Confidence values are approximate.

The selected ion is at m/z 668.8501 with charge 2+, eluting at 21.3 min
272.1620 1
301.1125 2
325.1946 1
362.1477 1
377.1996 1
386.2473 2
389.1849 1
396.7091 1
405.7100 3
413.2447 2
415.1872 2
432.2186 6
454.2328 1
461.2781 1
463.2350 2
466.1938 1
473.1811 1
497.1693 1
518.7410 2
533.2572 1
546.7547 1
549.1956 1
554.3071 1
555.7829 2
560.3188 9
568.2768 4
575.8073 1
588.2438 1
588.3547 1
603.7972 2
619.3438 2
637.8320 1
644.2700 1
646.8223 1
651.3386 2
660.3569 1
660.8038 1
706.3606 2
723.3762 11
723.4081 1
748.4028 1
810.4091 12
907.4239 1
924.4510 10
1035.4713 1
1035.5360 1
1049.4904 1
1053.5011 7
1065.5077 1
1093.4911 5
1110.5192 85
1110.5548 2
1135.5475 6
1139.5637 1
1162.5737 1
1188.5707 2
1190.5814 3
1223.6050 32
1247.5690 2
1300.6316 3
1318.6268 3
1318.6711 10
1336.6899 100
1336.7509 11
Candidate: LLGENSYKQER
How sure: confident, 99%
PTMs: none
Formula: C57H93N17O20
Monoisotopic mass: 1335.6783 Da
Precursor mass error: +5.5 ppm
Share of listed intensity explained: 77%
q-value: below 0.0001
From protein: Methylmalonyl-CoA epimerase (mce, A0A3M7LE78)
Residues: 23-33
Species: Chryseobacterium nematophagum
Precursor neutral mass: 1335.686 Da
Residues whose order the peaks leave open: Q9-E10
Assignments: p at 1336.6899, y9 at 1110.5192, y10 at 1223.6050, y6 at 810.4091, y5 at 723.3762, y7 at 924.4510, y4 at 560.3188, y8 at 1053.5011, y3 at 432.2186, y9-17 at 1093.4911, y6(2+) at 405.7100, y5-17 at 706.3606, b4 at 413.2447, y8-17(2+) at 518.7410, internal-GEN at 301.1125, y3-17 at 415.1872, y10-17(2+) at 603.7972, y7-17 at 907.4239, y9-18(2+) at 546.7547, y6-18(2+) at 396.7091, b10 at 1162.5737, y8-18 at 1035.4713

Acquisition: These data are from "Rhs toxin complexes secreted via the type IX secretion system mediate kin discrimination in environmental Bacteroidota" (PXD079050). The sample originates from Chryseobacterium nematophagum. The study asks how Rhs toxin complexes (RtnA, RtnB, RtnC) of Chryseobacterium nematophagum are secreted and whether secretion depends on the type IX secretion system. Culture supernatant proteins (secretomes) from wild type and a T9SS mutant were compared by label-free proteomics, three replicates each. Sample conditions: material: culture supernatant (secreted proteins); time: overnight culture; extract: TCA precipitation. The digestion used trypsin. Mass spectrometer used: timsTOF HT.